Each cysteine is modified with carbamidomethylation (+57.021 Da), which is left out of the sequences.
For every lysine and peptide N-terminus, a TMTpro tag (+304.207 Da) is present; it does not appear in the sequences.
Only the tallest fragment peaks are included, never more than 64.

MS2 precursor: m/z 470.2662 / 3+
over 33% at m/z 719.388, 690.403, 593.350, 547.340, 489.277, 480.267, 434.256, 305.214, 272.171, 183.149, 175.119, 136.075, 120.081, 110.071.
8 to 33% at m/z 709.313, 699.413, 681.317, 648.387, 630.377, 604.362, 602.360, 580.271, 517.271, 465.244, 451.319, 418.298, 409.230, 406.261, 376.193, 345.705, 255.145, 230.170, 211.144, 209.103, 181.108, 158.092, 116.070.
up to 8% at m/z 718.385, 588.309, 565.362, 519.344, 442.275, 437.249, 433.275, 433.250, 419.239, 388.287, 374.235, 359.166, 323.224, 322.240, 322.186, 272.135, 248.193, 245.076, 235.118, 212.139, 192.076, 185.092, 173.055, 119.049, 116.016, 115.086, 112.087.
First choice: ELGDPIAHPR
Confidence: 0.99
Chemical formula: C56[13C]7H102N16[15N]2O18 | Calculated mass: 1407.7795 Da | Bond coverage: 9 of 9 | Source protein: Zinc finger protein 691 (ZNF691, Q5VV52) | Position in protein: 98-107
Identified fragments:
imm(H) 110.071
imm(R-NH3) 112.087
y1-NH3 158.092
int. GD 173.055
y1 175.119
int. AH-CO 181.108
int. PI-CO 183.149
int. AH 209.103
int. PI 211.144
int. HP 235.118
y2-NH3 255.145
y2 272.171
intact tag 305.214
int. IAH 322.186
y6++ 345.705
a1 406.261
y3 409.230
int. PIAH 419.239
b1 434.256
y4 480.267
a2 519.344
b2 547.340
y5 593.350
b3 604.362
y6 690.403
b4 719.388

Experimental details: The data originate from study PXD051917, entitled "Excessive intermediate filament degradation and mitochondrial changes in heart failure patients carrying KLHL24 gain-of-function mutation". The sample originates from Homo sapiens. Digestion protease: trypsin. The peptide ions were fragmented by HCD; the mass spectrometer was Orbitrap Exploris 480.